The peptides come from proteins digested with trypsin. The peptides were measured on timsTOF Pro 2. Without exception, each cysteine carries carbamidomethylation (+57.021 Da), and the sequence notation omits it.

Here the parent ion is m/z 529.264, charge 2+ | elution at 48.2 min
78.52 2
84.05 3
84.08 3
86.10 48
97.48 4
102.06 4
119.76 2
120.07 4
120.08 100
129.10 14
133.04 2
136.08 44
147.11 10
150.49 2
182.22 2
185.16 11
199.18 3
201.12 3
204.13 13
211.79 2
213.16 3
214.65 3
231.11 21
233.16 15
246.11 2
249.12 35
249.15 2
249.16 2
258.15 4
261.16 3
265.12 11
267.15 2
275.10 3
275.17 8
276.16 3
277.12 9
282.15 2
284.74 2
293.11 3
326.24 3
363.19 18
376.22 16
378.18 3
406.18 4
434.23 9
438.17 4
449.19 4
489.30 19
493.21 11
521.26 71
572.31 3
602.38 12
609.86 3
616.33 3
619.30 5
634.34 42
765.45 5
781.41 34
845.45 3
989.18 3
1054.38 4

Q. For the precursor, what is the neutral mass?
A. 1056.513 Da [(m/z − 1.00728) × 2].

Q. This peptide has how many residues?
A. 9 residues in total.

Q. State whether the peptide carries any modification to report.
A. Nope.

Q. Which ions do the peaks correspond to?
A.
ion	m/z
imm. E-18	84.05
imm. K-17	84.08
imm. L/I	86.10
a1	102.06
imm. F	120.08
y1-18	129.10
y1	147.11
int. LS	201.12
int. FL-28	233.16
int. SAS	246.11
a2	249.12
y2-18	258.15
int. FL	261.16
y2	276.16
b2	277.12
y3	363.19
b3-18	406.18
y4	434.23
y5	521.26
y6-18	616.33
y6	634.34
y7	781.41

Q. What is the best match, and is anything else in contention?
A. EFFLSASEK (confident)

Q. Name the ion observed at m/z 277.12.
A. m/z: 277.12 | Ion: b2 | Description: the first 2 residues (EF), charge 1+